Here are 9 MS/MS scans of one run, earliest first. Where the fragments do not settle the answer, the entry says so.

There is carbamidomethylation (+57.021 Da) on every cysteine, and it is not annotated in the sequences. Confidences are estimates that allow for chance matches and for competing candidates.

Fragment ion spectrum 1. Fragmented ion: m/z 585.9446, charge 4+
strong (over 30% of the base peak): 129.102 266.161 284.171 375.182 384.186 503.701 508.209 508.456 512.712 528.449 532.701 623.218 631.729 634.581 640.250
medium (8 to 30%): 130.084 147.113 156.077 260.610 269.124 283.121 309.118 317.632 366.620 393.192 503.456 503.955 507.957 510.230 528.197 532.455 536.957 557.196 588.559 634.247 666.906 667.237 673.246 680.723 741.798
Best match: KDDS[+79.9663]HS[+79.9663]AEDS[+79.9663]EDEKEDHK (85%); else other (15%)
Modifications: phosphorylation on S4, phosphorylation on S6 and phosphorylation on S10
Elemental formula: C82H128N25O49P3
Stretches of unproven order: K1-D12, E13-D16
Peak identities: 129.10 [y(1)-H2O]; 130.08 [y(1)-NH3]; 147.11 [y(1)]; 266.16 [y(2)-H2O]; 283.12 [b(5)-H3PO4++]; 284.17 [y(2)]; 366.62 [b(6)-H3PO4++]; 384.19 [y(6)-H2O++]; 393.19 [y(6)++]; 510.23 [y(4)-H2O]

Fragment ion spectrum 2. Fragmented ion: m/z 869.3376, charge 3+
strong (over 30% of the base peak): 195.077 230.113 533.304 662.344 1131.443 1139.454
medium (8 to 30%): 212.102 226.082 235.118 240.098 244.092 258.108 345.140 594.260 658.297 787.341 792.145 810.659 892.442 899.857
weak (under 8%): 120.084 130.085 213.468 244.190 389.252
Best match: TQDSDENEQEQQS[+79.9663]DTEEGSNKK (80%); else TQDS[+79.9663]DENEQEQQSDTEEGSNKK (10%)
Peak identities (top candidate): 130.09 [y(1)-NH3]; 212.10 [b(2)-H2O]; 230.11 [b(2)]; 240.10 [int. EQ-H2O]; 244.09 [int. QD]; 258.11 [int. EQ]; 345.14 [b(3)]; 389.25 [y(3)]; 533.30 [y(5)]; 662.34 [y(6)]; 892.44 [y(8)]; 899.86 [y(15)-H2O++]; 1131.44 [y(19)++]

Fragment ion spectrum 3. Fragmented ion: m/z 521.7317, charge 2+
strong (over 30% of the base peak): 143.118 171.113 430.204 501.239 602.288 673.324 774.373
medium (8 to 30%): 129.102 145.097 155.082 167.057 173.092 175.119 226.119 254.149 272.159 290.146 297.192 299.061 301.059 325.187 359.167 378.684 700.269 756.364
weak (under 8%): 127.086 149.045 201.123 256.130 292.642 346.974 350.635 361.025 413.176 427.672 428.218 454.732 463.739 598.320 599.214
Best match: AVTATAAS[+79.9663]DR (99%)
Modifications: phosphorylation on S8
Elemental formula: C38H68N13O19P
Stretches of unproven order: A1-V2, A6-S8
Peak identities: 143.12 [a(2)]; 145.10 [int. TA-CO]; 155.08 [int. TA-H2O]; 171.11 [b(2)]; 173.09 [int. TA]; 175.12 [y(1)]; 201.12 [int. VT]; 254.15 [b(3)-H2O]; 272.16 [b(3)]; 290.15 [y(2)]; 325.19 [b(4)-H2O]; 350.64 [y(6)++]; 359.17 [y(3)-H3PO4]; 427.67 [y(8)-H2O++]; 430.20 [y(4)-H3PO4]; 501.24 [y(5)-H3PO4]; 599.21 [y(5)]; 602.29 [y(6)-H3PO4]; 673.32 [y(7)-H3PO4]; 700.27 [y(6)]; 774.37 [y(8)-H3PO4]

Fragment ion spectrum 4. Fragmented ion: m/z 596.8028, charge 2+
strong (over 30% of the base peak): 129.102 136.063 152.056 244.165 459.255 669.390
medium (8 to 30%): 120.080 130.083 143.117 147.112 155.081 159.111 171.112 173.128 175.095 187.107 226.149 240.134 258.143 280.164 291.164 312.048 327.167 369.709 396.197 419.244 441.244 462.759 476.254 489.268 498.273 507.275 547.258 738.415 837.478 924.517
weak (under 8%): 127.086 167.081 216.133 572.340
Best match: VASVS[+79.9663]PIPAGSK (99%)
Modifications: phosphorylation on S5
Elemental formula: C49H86N13O19P
Stretches of unproven order: V1-A2, V4-S5, P8-A9, G10-S11
Peak identities: 129.10 [y(1)-H2O]; 143.12 [a(2)]; 147.11 [y(1)]; 159.11 [int. SV-CO]; 171.11 [b(2)]; 187.11 [int. SV]; 216.13 [y(2)-H2O]; 240.13 [b(3)-H2O]; 258.14 [b(3)]; 291.16 [y(3)]; 369.71 [y(8)-H3PO4++]; 419.24 [y(9)-H3PO4++]; 441.24 [y(5)-H2O]; 459.26 [y(5)]; 462.76 [y(10)-H3PO4++]; 498.27 [y(11)-H3PO4++]; 572.34 [y(6)]; 669.39 [y(7)]; 738.42 [y(8)-H3PO4]; 837.48 [y(9)-H3PO4]; 924.52 [y(10)-H3PO4]

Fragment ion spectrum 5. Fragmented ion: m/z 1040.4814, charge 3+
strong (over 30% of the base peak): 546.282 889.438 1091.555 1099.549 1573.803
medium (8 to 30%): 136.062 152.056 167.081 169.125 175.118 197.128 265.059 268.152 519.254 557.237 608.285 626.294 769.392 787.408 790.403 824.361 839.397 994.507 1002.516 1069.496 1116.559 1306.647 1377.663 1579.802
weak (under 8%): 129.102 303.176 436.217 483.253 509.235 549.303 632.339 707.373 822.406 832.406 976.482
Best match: QEKPSSPSPMPSSTPS[+79.9663]PSLNLGNTEEAIR at M+1 (80%); else QEKPSSPSPMPSSTPSPS[+79.9663]LNLGNTEEAIR at M+1 (5%)
Peak identities (top candidate): 175.12 [y(1)]; 436.22 [y(8)-H2O++]; 483.25 [b(4)]; 707.37 [y(13)++]; 790.40 [y(15)-H3PO4++]; 832.41 [y(7)]; 839.40 [y(15)++]; 889.44 [y(8)]; 976.48 [y(19)-H3PO4++]; 1002.52 [y(9)]; 1069.50 [b(10)]; 1099.55 [y(10)-NH3]; 1116.56 [y(10)]; 1579.80 [y(15)-H3PO4]

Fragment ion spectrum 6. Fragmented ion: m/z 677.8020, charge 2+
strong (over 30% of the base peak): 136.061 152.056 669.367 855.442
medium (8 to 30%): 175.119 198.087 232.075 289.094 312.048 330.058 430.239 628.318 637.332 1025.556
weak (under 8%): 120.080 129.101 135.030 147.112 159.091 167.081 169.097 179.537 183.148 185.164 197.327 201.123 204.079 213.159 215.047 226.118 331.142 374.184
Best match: ACGLWGLS[+79.9663]PASR (99%)
Modifications: phosphorylation on S8
Elemental formula: C55H88N17O19PS
Stretches of unproven order: A1-C2, L4-S8, P9-S11
Peak identities: 159.09 [W immonium]; 175.12 [y(1)]; 204.08 [a(2)]; 232.08 [b(2)]; 289.09 [b(3)]; 331.14 [int. CGL]; 430.24 [y(4)]; 669.37 [y(7)-H3PO4]; 855.44 [y(8)-H3PO4]; 1025.56 [y(10)-H3PO4]

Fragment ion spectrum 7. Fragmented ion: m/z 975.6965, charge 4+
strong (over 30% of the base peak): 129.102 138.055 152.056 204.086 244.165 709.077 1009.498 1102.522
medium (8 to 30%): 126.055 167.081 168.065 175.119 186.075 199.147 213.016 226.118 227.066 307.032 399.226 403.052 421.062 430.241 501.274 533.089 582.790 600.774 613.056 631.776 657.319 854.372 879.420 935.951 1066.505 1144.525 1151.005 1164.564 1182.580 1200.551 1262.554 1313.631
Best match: KHNLFEDNMALPSES[+79.9663]VSSLTDLKPPTGS[+79.9663]NQASPAR at M+1 (10%); else KHNLFEDNMALPSESVS[+79.9663]SLTDLKPPTGS[+79.9663]NQASPAR at M+1 (10%); else KHNLFEDNMALPSESVSS[+79.9663]LTDLKPPTGS[+79.9663]NQASPAR at M+1 (10%); else KHNLFEDNMALPS[+79.9663]ESVSSLTDLKPPTGS[+79.9663]NQASPAR at M+1 (10%); else other (60%)
Peak identities (top candidate): 175.12 [y(1)]; 430.24 [y(4)]; 501.27 [y(5)]; 582.79 [y(12)-H3PO4++]; 600.77 [b(10)++]; 631.78 [y(12)++]; 657.32 [b(11)++]; 1164.56 [y(12)-H3PO4]; 1200.55 [b(10)]; 1262.55 [y(12)]; 1313.63 [b(11)]

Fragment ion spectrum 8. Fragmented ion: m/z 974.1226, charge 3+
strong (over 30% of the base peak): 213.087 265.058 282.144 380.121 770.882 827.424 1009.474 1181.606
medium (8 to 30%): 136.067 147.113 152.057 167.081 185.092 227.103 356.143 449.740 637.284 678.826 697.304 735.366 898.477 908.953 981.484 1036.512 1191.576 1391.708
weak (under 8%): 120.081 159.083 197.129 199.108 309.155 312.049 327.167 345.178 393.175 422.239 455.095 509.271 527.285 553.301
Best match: TAEQYQFLHHTLALYAGQLPEEPS[+79.9663]P (90%)
Modifications: phosphorylation on S24
Elemental formula: C130H191N32O43P
Stretches of unproven order: T1-L8, H9-T11, A16-E22, P23-P25
Peak identities: 120.08 [F immonium]; 185.09 [y(2)-H3PO4]; 199.11 [int. PE-CO]; 227.10 [int. PE]; 265.06 [y(2)-H2O]; 282.14 [y(3)-H3PO4]; 356.14 [int. PEE]; 380.12 [y(3)]; 637.28 [y(6)-H3PO4]; 678.83 [b(11)++]; 735.37 [b(12)++]; 770.88 [b(13)++]; 827.42 [b(14)++]; 908.95 [b(15)++]; 981.48 [b(8)]

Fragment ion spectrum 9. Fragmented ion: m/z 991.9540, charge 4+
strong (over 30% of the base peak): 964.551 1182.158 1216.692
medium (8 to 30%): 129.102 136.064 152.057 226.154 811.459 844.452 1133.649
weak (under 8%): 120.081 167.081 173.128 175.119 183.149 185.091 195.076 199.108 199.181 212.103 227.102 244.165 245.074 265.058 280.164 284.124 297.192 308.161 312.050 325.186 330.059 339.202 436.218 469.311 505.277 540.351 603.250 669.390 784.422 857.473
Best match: LLEDS[+79.9663]DS[+79.9663]EDEAAPS[+79.9663]PLQPALRPNPTAILDEAPKPK (50%); else other (50%)
Peak identities: 129.10 [y(1)-H2O]; 199.11 [int. PT]; 199.18 [a(2)]; 212.10 [int. PN]; 226.15 [y(2)-H2O]; 244.17 [y(2)]; 245.07 [int. ED]; 265.06 [int. PS[+79.9663]]; 297.19 [int. APK]; 339.20 [int. PLQ]; 469.31 [y(4)]; 540.35 [y(5)]; 603.25 [int. PS[+79.9663]PLQ]; 669.39 [y(6)]; 784.42 [y(7)]; 964.55 [y(18)++]; 1133.65 [y(21)++]; 1216.69 [y(23)-H3PO4++]

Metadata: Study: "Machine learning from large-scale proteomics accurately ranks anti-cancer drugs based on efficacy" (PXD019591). The sample was prepared from Homo sapiens. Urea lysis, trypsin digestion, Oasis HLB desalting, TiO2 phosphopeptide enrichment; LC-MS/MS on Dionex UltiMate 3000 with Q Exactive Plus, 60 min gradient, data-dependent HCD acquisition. Sample conditions: material: cancer cell line. The proteins underwent trypsin digestion. The peptides were measured on Q Exactive Plus.